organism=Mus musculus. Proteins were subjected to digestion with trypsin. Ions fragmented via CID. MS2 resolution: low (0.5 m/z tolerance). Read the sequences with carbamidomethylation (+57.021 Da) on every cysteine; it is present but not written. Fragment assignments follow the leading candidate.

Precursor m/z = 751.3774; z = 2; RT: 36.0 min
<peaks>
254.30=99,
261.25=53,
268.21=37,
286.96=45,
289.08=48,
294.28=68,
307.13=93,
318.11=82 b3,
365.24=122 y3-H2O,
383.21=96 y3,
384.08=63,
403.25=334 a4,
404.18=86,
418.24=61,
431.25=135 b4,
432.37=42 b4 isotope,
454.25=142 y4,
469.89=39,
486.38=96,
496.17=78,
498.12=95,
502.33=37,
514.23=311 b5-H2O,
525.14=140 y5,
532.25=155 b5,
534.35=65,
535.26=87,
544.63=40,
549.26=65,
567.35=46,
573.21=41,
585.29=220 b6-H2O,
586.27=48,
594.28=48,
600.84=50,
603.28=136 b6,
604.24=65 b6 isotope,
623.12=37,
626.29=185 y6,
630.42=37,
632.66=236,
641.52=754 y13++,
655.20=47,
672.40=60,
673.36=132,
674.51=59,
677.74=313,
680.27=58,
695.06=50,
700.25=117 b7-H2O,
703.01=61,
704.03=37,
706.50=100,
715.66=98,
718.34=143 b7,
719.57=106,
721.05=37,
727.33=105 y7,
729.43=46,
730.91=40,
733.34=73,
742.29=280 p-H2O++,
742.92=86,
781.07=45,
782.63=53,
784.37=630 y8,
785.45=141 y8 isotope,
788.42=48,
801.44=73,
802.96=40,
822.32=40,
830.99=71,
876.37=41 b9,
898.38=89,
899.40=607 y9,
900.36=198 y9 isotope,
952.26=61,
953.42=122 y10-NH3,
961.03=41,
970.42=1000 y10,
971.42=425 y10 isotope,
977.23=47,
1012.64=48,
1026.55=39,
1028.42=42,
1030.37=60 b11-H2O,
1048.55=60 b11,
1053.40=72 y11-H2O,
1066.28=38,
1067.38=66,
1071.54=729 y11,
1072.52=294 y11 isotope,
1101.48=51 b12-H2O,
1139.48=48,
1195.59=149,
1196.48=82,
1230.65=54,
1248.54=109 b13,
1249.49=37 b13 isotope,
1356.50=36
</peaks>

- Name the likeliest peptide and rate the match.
  YGPLTADGTTAAETK(+6.02) (99%)